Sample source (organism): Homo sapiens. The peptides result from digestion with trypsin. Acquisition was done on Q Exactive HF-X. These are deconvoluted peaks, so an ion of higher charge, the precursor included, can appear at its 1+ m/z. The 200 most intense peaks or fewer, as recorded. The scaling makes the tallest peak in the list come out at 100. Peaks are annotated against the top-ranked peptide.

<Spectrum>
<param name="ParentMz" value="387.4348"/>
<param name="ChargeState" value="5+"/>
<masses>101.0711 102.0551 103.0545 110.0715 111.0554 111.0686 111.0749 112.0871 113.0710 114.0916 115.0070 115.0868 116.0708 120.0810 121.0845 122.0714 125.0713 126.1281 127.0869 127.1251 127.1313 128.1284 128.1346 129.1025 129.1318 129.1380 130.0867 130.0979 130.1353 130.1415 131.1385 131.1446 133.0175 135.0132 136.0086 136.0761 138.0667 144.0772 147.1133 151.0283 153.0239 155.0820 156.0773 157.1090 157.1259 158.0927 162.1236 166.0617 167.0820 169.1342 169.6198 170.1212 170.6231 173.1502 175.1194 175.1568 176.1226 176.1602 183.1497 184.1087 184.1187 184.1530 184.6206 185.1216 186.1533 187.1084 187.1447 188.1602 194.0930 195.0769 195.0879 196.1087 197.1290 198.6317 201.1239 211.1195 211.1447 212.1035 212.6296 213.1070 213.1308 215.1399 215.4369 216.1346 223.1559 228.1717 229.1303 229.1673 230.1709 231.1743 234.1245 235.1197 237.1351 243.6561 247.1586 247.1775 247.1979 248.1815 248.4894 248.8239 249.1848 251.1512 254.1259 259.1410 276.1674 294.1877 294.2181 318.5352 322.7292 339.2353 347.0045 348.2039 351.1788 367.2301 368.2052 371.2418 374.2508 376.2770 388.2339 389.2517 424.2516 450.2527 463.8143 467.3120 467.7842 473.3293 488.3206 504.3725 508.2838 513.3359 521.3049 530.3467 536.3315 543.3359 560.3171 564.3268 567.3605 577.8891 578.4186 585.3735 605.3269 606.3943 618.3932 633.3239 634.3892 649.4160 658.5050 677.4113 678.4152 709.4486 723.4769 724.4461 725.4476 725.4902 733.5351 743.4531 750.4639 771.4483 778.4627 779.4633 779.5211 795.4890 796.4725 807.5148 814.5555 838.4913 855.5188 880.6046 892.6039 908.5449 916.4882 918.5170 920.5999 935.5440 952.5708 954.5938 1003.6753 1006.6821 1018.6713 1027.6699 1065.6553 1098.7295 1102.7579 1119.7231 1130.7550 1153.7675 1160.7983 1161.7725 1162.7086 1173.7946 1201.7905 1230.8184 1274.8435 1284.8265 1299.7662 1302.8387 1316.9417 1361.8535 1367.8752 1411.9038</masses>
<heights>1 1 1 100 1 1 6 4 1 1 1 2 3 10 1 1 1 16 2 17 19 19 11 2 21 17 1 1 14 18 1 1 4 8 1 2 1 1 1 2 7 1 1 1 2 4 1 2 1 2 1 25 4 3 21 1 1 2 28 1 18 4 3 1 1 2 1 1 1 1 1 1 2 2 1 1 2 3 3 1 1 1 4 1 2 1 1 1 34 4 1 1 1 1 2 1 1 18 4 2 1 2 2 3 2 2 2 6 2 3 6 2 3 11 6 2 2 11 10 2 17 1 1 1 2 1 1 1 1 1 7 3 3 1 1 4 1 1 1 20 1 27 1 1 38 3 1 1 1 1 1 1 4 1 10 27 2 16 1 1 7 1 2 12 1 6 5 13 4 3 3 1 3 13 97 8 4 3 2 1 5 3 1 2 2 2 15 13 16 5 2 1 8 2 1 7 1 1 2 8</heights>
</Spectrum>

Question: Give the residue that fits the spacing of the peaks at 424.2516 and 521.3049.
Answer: Subtraction gives 97.0533, which matches the residue mass of proline (P) (97.0528).

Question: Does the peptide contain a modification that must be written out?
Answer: Yes. Modification entry: a TMT 6/10/11-plex tag on the N-terminus.

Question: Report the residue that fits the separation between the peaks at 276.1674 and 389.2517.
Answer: The gap amounts to 113.0843; the matching residue is leucine or isoleucine (L/I) at residue mass 113.0841.

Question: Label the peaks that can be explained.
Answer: y1+ +R at 175.1194, y2+ +T at 276.1674, y3+ +L at 389.2517, y4+ +V at 488.3206, y5+ +P at 585.3735, y6++ +R at 371.2418, y7+ +N at 855.5188, y8+ +P at 952.5708, y9+ +I at 1065.6553, y10+ +P at 1162.7086, y11+ +H at 1299.7662, b1+ +[+229.1629]-H at 367.2301, b1++ at 184.1187, b2+ +G at 424.2516, b2++ at 212.6296, b3+ +P at 521.3049, b4+ +L at 634.3892, b5+ +H at 771.4483, y1-H2O+ at 157.1090, y1-NH3+ at 158.0927, y2-NH3+ at 259.1410, y5-H2O+ at 567.3605, y6-NH3+ at 724.4461, y7-NH3+ at 838.4913, y8-NH3+ at 935.5440, y8-H2O++ at 467.7842, a1+ at 339.2353, a4+ at 606.3943, a5+ at 743.4531, internal GP-CO at 127.0869, internal GP at 155.0820, internal PV-CO at 169.1342, internal PL-CO at 183.1497, internal PN-CO at 184.1087, internal LT-CO at 187.1447, internal PV at 197.1290, internal PL at 211.1447, internal PN at 212.1035, internal LT at 215.1399, internal LH-CO at 223.1559, internal HP at 235.1197, internal LH at 251.1512, internal PLH at 348.2039, internal PNR at 368.2052, internal PNRPV at 564.3268, internal PNRPVL at 677.4113, imm H at 110.0715, imm R-NH3 at 112.0871, tag ion at 230.1709, reporter at 126.1281, reporter at 127.1251, reporter at 127.1313, reporter at 128.1284, reporter at 128.1346, reporter at 129.1318, reporter at 129.1380, reporter at 130.1353, reporter at 130.1415, reporter at 131.1385, reporter at 131.1446, imm H isotope at 111.0749, y1+ isotope at 176.1226, internal PL-CO isotope at 184.1530, b1++ isotope at 184.6206, b1++ 2nd isotope at 185.1216, internal PN isotope at 213.1070, b2++ isotope at 213.1308, tag ion isotope at 231.1743

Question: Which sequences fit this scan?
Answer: [+229.1629]-HGPLHPIPNRPVLTR [0.99]

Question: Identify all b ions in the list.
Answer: b1, b2, b3, b4 and b5.

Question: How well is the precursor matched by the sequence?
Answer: The calculated m/z comes out at 387.4347, for an error of +0.2 ppm.

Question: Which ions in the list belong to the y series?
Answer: y1, y2, y3, y4, y5, y6, y7, y8, y9, y10 and y11.